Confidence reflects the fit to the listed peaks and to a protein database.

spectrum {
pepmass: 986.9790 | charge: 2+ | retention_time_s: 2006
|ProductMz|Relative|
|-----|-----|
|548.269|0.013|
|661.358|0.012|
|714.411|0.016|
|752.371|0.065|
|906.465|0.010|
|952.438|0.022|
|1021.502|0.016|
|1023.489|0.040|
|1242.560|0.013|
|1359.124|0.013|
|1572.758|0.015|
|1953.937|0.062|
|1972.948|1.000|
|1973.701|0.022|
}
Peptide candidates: {"DVSVFLAW[+31.9898]AAEPEHDVR": "40%"}
Measured neutral mass: 1971.943 Da
Ions assigned:
b5+	548.269
b6+	661.358
y6+	752.371
b9+	1021.502
y9+	1023.489
y13+	1572.758
p+	1972.948

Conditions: Organism: Phytophthora nicotianae. Enzyme used for proteolysis: trypsin. Recorded on timsTOF Pro.